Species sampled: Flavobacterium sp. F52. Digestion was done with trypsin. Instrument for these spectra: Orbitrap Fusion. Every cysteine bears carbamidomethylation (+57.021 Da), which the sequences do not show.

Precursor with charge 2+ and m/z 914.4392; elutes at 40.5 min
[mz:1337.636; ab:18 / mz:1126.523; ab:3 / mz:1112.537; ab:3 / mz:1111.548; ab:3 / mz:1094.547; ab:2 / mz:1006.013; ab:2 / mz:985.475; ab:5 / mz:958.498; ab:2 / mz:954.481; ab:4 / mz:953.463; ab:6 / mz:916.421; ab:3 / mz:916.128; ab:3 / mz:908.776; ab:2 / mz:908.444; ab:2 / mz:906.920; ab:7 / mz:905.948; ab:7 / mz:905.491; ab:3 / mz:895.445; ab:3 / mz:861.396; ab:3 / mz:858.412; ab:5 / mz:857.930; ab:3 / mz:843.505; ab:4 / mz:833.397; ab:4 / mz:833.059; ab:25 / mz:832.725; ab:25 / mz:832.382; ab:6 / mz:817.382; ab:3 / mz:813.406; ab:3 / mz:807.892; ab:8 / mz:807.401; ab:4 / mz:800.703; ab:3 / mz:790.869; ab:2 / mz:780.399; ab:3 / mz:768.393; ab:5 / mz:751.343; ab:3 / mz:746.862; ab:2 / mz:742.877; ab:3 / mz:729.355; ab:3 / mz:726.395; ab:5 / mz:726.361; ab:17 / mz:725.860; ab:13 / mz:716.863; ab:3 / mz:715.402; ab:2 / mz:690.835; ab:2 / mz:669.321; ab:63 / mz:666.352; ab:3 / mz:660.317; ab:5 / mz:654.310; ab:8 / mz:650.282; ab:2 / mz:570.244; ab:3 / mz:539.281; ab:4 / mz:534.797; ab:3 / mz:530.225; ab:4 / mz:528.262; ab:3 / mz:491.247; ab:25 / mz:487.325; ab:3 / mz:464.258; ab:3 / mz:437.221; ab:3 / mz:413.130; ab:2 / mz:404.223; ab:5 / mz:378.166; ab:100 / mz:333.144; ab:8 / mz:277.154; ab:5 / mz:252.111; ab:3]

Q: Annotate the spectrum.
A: y4 = 539.281 | y5 = 654.310 | y7 = 953.463 | y9 = 1111.548 | y11 = 1337.636 | y11++ = 669.321 | y12++ = 725.860 | y13++ = 807.401 | b3 = 378.166 | b4 = 491.247 | y11-H2O++ = 660.317 | y12-H2O++ = 716.863 | p-NH3++ = 905.948 | internal-YL = 277.154 | y12++ isotope = 726.361

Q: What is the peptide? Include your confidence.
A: DVYLPEGTWIDYQTK
Estimated confidence: very strong, 99%
Next best: none found

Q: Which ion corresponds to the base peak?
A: m/z 378.166 represents b3, namely the first 3 residues (DVY), charge 1+.

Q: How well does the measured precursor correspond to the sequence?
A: Error in ppm: -4.8 (calculated m/z 914.4436).

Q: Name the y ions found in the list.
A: y4, y5, y7, y9, y11, y12 and y13.

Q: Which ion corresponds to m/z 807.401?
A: The peak at m/z 807.401 belongs to y13++, i.e. the last 13 residues (YLPEGTWIDYQTK), charge 2+.